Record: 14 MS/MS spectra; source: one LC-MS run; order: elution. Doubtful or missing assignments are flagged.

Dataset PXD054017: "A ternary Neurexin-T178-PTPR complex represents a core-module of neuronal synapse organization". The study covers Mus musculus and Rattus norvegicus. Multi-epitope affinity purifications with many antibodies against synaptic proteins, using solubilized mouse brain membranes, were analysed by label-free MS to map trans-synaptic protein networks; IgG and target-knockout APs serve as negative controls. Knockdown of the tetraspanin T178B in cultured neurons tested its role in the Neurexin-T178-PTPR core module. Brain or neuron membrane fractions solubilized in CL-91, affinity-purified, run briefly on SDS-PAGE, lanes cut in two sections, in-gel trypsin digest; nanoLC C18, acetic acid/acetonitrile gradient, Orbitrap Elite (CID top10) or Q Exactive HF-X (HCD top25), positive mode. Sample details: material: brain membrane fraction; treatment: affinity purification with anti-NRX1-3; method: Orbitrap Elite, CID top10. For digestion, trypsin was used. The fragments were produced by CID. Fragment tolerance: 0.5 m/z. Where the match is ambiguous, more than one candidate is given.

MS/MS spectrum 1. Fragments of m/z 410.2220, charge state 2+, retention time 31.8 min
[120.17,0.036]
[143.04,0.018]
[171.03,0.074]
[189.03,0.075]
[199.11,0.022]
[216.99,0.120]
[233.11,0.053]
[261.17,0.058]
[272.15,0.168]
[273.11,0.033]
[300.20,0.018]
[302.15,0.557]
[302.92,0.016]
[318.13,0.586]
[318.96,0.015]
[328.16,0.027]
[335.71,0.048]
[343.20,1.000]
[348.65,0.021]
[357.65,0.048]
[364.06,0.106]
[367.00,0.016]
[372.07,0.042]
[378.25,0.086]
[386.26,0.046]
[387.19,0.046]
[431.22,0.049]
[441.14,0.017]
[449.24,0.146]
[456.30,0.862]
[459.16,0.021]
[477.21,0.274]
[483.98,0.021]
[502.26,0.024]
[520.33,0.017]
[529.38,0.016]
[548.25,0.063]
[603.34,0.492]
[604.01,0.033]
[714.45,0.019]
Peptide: ST(fo)FIAPR
Match probability: 0.45
Could also be: S(fo)TFIAPR, 0.25; (fo)-STFIAPR, 0.15
Localization is not certain.
Explained peaks (best match): 272.15 = y2 +PR, 343.20 = y3 +A, 456.30 = y4 +I, 603.34 = y5 +F, 302.15 = y5++, 216.99 = b2 +ST(fo), 364.06 = b3 +F, 477.21 = b4 +I, 548.25 = b5 +A, 199.11 = b2-H2O, 459.16 = b4-H2O, 189.03 = a2, 449.24 = a4, 120.17 = F immonium

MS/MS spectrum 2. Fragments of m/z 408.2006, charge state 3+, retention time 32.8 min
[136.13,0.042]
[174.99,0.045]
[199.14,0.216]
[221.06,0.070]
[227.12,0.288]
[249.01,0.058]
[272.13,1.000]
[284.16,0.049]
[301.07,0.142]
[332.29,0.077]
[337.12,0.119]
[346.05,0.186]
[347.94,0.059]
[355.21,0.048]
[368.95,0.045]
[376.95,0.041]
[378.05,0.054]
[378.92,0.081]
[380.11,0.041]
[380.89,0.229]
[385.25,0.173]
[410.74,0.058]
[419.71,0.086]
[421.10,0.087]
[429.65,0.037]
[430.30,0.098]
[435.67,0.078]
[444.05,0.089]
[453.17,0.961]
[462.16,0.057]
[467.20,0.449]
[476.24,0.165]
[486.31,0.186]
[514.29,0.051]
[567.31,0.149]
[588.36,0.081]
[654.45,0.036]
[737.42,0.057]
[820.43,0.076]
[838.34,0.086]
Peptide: YHYSS(fo)ATIPR
Match probability: 0.45
Could also be: YHYS(fo)SATIPR, 0.30; YHYSSAT(fo)IPR, 0.10
Localization is not certain.
Explained peaks (best match): 174.99 = y1 +R, 272.13 = y2 +P, 385.25 = y3 +I, 486.31 = y4 +T, 337.12 = y6++ +S(fo)A, 301.07 = b2 +YH, 737.42 = b6, 838.34 = b7 +T, 419.71 = b7++, 476.24 = b8++ +I, 654.45 = y6-H2O, 410.74 = b7-H2O++, 467.20 = b8-H2O++, 453.17 = y8-NH3++ or y8-H2O++

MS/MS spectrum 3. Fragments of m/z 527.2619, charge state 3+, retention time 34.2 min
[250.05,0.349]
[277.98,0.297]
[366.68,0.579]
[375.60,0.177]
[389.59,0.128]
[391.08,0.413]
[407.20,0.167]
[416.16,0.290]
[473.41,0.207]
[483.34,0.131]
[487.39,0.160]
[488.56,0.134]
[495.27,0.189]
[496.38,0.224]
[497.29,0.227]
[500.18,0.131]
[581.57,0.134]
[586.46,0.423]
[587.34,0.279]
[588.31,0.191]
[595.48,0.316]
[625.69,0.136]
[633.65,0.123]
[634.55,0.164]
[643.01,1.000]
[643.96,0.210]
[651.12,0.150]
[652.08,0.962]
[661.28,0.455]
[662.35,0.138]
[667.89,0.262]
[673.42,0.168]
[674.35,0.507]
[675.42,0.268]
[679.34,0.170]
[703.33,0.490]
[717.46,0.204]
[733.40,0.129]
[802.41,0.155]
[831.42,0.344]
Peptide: NYIS(fo)NSAQSNGAVVK
Match probability: 0.35
Could also be: NYISNS(fo)AQSNGAVVK, 0.30
Localization is not certain.
Explained peaks (best match): 416.16 = y4, 473.41 = y5 +G, 674.35 = y7 +SN, 802.41 = y8 +Q, 595.48 = y12++, 652.08 = y13++ +I, 733.40 = y14++ +Y, 277.98 = b2 +NY, 391.08 = b3 +I, 389.59 = b7++, 497.29 = b9++ +QS, 667.89 = b13++, 717.46 = b14++ +V, 250.05 = a2, 675.42 = y7 13C

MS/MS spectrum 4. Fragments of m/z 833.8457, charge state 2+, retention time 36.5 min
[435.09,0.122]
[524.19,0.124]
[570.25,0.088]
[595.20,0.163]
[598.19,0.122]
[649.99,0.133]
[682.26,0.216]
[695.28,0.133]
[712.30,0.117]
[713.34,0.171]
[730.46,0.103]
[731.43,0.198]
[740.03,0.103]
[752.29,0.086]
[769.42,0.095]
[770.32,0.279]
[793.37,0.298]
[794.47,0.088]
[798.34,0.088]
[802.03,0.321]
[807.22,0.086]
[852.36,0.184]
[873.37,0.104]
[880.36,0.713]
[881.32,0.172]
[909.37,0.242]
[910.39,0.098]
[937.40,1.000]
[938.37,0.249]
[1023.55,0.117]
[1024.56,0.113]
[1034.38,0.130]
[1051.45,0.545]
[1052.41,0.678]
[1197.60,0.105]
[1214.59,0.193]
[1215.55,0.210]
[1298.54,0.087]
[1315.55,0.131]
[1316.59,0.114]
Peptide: MGYTYNGPTSAM(ox)SS(fo)R
Match probability: 0.45
Could also be: MGYTYNGPTSAM(ox)S(fo)SR, 0.45
Localization is not certain.
Explained peaks (best match): 524.19 = y4, 595.20 = y5 +A, 682.26 = y6 +S, 880.36 = y8 +PT, 937.40 = y9 +G, 1051.45 = y10 +N, 1214.59 = y11 +Y, 1315.55 = y12 +T, 740.03 = y13++ +Y, 1034.38 = y10-NH3, 1298.54 = y12-NH3, 435.09 = b4-H2O, 598.19 = b5-H2O, 712.30 = b6-H2O, 713.34 = b6-NH3, 770.32 = b7-NH3, 881.32 = y8 13C, 938.37 = y9 13C, 1316.59 = y12 13C

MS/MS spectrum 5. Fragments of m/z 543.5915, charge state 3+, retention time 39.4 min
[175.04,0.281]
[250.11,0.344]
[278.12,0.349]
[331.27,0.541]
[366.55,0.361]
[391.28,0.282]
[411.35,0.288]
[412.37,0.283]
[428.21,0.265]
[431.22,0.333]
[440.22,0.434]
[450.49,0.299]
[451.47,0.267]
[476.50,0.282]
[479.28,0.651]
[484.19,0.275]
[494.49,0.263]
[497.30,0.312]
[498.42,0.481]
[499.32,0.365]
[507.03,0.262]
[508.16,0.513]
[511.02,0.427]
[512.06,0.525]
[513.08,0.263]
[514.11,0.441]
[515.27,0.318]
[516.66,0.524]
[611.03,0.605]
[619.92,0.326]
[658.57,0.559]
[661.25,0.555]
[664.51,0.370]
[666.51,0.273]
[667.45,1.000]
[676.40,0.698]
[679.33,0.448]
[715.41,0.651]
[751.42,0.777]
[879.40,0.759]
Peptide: NYISNSAQSN(deam)GTLMK
Match probability: 0.50
Explained peaks: 391.28 = y3 +LMK, 751.42 = y7, 879.40 = y8 +Q, 679.33 = b6, 250.11 = a2, 278.12 = y2 or b2, 619.92 = y12++ or b12++, 667.45 = b13-H2O++ or y13-H2O++, 676.40 = y13++ or b13++

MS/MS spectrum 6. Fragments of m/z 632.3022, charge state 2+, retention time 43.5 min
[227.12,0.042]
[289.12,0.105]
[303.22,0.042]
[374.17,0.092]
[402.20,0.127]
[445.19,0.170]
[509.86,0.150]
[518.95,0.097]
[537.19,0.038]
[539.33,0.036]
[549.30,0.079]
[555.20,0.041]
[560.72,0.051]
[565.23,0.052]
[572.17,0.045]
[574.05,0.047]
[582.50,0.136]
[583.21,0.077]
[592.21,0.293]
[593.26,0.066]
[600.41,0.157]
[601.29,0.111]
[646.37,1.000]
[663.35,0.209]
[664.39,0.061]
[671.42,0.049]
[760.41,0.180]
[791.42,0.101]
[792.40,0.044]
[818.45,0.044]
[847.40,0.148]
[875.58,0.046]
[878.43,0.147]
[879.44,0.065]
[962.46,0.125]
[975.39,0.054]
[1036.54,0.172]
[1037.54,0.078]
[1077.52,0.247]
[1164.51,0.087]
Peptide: VSDS(fo)SNPFLNR
Match probability: 0.65
Could also be: VSDSS(fo)NPFLNR, 0.25
Localization is not certain.
Explained peaks (best match): 289.12 = y2 +NR, 402.20 = y3 +L, 549.30 = y4 +F, 646.37 = y5 +P, 760.41 = y6 +N, 847.40 = y7 +S, 962.46 = y8 +S(fo), 1077.52 = y9 +D, 539.33 = y9++, 1164.51 = y10 +S, 583.21 = y10++, 975.39 = b9

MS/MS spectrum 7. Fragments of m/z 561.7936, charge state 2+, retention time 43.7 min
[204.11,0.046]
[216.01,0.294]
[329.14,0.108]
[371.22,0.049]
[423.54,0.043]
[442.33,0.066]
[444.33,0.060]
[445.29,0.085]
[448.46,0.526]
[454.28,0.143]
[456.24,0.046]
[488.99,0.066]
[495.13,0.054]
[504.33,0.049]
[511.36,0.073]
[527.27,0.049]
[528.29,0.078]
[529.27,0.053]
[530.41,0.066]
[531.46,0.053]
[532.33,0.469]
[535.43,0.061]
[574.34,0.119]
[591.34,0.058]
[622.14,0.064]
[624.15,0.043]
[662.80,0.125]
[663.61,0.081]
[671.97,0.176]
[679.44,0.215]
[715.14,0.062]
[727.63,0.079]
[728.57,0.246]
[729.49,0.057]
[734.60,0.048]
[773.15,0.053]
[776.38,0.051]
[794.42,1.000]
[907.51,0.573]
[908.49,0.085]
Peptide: TNIN(deam)FSLQGK
Match probability: 0.99
Explained peaks: 204.11 = y2 +GK, 445.29 = y4 +LQ, 532.33 = y5 +S, 679.44 = y6 +F, 794.42 = y7 +N(deam), 907.51 = y8 +I, 454.28 = y8++, 511.36 = y9++ +N, 216.01 = b2 +TN, 329.14 = b3 +I, 444.33 = b4 +N(deam), 591.34 = b5 +F, 776.38 = y7-H2O, 574.34 = b5-NH3, 908.49 = y8 13C

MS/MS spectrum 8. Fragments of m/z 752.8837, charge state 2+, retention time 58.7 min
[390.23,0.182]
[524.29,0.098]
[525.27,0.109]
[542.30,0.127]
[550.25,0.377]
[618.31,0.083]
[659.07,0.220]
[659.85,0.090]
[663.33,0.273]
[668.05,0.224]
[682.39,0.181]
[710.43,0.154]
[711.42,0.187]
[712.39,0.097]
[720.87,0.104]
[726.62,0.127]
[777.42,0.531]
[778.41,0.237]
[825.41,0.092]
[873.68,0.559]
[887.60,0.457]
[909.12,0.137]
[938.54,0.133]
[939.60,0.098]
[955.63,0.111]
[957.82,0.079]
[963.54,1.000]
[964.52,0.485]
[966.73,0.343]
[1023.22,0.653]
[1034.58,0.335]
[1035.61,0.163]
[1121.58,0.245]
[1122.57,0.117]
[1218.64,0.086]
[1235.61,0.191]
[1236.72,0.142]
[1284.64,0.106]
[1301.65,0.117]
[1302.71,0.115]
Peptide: GLVNSAWNLC(cam)SVGK
Match probability: 0.99
Explained peaks: 390.23 = y4, 550.25 = y5 +C(cam), 663.33 = y6 +L, 777.42 = y7 +N, 963.54 = y8 +W, 1034.58 = y9 +A, 1121.58 = y10 +S, 1235.61 = y11 +N, 618.31 = y11++, 668.05 = y12++ +V, 542.30 = b6, 955.63 = b9 +WNL, 1301.65 = b12 +C(cam)SV, 1218.64 = y11-NH3, 524.29 = b6-H2O, 525.27 = b6-NH3, 710.43 = b7-H2O, 711.42 = b7-NH3, 825.41 = b8-NH3, 938.54 = b9-NH3, 1284.64 = b12-NH3, 712.39 = b7-NH3 13C, 778.41 = y7 13C, 939.60 = b9-NH3 13C, 964.52 = y8 13C, 1035.61 = y9 13C, 1122.57 = y10 13C, 1236.72 = y11 13C, 1302.71 = b12 13C

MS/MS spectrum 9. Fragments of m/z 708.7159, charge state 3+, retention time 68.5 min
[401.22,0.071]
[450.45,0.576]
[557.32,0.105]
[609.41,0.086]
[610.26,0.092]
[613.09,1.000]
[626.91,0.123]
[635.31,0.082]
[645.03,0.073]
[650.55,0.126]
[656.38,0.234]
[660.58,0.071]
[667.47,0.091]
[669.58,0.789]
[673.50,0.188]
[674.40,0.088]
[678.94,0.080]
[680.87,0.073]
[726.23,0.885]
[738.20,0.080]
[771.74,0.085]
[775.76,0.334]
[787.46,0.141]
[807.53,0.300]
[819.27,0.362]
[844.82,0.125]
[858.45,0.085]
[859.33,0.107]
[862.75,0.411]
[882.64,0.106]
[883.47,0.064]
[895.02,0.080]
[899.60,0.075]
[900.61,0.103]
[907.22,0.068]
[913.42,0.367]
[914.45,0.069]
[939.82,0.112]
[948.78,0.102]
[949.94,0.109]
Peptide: (fo)-EAATSSVLLPLDPGDRVSLR
Match probability: 0.35
Explained peaks: 899.60 = y8, 450.45 = y8++, 613.09 = y11++ +PLD, 669.58 = y12++ +L, 726.23 = y13++ +L, 775.76 = y14++ +V, 819.27 = y15++ +S, 862.75 = y16++ +S, 913.42 = y17++ +T, 609.41 = y17+++, 948.78 = y18++ +A, 401.22 = b4, 787.46 = b8, 900.61 = b9 +L, 660.58 = y12-H2O++, 939.82 = y18-H2O++, 557.32 = b6-H2O, 656.38 = b7-H2O, 882.64 = y8-NH3 or b9-H2O

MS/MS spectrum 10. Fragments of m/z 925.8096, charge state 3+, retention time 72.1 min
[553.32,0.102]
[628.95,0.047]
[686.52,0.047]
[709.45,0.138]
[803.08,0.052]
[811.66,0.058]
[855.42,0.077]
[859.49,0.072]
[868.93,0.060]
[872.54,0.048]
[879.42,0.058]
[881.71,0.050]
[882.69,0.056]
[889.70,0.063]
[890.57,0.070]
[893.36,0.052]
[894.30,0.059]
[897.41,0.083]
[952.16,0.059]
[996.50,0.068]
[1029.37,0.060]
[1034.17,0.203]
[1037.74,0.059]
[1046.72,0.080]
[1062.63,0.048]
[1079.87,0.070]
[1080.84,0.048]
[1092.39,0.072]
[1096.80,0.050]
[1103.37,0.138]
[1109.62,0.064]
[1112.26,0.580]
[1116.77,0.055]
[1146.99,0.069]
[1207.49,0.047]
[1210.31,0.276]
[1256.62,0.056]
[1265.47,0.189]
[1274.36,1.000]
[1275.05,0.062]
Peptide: LLSQNQPSQIFLSM(ox)SDNFRPVQPL
Match probability: 0.90
Explained peaks: 553.32 = y5, 709.45 = y6 +R, 890.57 = y15++, 1046.72 = y18++ +PSQ, 1275.05 = y22++, 996.50 = b9, 1109.62 = b10 +I, 1256.62 = b11 +F, 1034.17 = b18++, 1112.26 = b19++ +R, 1210.31 = b21++ +PV, 1274.36 = b22++ +Q, 1103.37 = b19-H2O++ or b19-NH3++, 1265.47 = b22-H2O++ or b22-NH3++

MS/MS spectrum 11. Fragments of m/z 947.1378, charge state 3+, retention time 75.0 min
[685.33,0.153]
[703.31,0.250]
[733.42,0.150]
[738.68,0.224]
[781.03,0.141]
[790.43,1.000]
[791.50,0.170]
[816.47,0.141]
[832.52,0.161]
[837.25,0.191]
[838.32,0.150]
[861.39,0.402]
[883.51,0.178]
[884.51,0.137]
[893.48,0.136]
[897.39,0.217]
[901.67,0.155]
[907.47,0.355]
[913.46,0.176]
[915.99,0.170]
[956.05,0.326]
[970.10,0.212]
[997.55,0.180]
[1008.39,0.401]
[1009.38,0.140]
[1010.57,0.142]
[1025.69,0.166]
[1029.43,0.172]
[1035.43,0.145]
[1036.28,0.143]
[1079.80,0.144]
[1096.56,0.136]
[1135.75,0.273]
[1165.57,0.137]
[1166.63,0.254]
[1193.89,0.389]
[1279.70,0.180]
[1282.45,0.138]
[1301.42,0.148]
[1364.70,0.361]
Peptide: QTIQVSLMQN(deam)GYPVISAFAGDQDVTR
Match probability: 0.80
Explained peaks: 733.42 = y6, 790.43 = y7 +G, 861.39 = y8 +A, 1008.39 = y9 +F, 1166.63 = y11 +SA, 1279.70 = y12 +I, 738.68 = y14++ +PV, 970.10 = y18++, 1035.43 = y19++ +M, 1135.75 = y21++ +SL, 901.67 = b8, 1364.70 = b12, 781.03 = b14++ +PV, 1025.69 = b19++, 883.51 = b8-H2O, 907.47 = b17-H2O++, 791.50 = y7 13C, 1009.38 = y9 13C

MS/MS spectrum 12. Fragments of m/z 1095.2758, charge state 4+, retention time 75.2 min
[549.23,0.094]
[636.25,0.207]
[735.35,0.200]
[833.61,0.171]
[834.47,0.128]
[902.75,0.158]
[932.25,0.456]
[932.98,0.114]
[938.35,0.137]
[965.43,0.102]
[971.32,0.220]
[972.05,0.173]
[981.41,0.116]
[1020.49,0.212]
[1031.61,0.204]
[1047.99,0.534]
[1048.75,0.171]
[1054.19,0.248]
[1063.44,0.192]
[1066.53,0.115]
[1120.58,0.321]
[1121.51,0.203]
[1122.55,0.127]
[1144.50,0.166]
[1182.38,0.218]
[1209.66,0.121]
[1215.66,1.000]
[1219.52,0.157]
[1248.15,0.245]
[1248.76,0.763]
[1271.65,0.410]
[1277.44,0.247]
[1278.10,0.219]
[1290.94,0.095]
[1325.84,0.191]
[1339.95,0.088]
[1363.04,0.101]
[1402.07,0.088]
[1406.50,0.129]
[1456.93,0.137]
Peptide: LWDFRDPSIHSVNVFQGHTDTVTSAVFTVGDNVVSGSDDR picked at isotope +1
Match probability: 0.55
Could also be: LWDFRDPSIHSVN(deam)VFQGHTDTVTSAVFTVGDNVVSGSDDR, 0.20; LWDFRDPSIHSVNVFQ(deam)GHTDTVTSAVFTVGDNVVSGSDDR, 0.05
Explained peaks (best match): 549.23 = y5, 636.25 = y6 +S, 735.35 = y7 +V, 1063.44 = y10 +DNV, 1120.58 = y11 +G, 1219.52 = y12 +V, 1406.50 = b25++, 1248.15 = b34+++, 1182.38 = y34+++ or b32+++

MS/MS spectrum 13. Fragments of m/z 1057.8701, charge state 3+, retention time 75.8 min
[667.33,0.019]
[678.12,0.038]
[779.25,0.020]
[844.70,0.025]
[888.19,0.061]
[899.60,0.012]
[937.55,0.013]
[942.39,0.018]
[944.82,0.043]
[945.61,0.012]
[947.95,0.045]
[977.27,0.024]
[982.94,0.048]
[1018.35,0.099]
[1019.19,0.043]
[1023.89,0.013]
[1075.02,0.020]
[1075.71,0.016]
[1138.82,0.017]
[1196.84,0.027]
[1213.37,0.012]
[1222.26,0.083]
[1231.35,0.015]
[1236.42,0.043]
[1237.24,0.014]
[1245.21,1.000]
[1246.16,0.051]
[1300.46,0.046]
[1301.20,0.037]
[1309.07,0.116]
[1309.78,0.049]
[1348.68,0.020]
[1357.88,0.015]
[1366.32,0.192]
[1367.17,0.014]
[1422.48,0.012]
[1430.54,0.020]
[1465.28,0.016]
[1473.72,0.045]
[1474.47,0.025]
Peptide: LLSQNQPS(fo)QIFLSMSDNFRPVQPLNNR
Match probability: 0.30
Explained peaks: 678.12 = y11++, 779.25 = y13++ +SD, 844.70 = y14++ +M, 888.19 = y15++ +S, 944.82 = y16++ +L, 1018.35 = y17++ +F, 1309.07 = y22++

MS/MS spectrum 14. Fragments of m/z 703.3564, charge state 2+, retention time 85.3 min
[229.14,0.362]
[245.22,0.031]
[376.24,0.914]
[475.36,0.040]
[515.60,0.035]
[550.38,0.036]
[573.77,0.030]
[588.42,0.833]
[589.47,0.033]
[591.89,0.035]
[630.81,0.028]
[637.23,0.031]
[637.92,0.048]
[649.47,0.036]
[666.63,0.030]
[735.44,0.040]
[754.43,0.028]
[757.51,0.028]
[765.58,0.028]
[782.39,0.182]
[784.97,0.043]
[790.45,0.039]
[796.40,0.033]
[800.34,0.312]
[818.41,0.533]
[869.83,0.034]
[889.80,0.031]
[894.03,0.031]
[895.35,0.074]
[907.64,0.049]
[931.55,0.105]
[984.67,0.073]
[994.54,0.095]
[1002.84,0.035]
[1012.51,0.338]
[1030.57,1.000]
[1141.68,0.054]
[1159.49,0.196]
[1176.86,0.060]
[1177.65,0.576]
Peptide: YSTFS(fo)GFLVFPL
Match probability: 0.65
Could also be: (fo)-YSTFSGFLVFPL, 0.15
Localization is not certain.
Explained peaks (best match): 229.14 = y2 +PL, 376.24 = y3 +F, 475.36 = y4 +V, 588.42 = y5 +L, 735.44 = y6 +F, 907.64 = y8 +S(fo)G, 818.41 = b7, 931.55 = b8 +L, 1030.57 = b9 +V, 1177.65 = b10 +F, 800.34 = b7-H2O, 1012.51 = b9-H2O, 1159.49 = b10-H2O, 790.45 = a7, 589.47 = y5 13C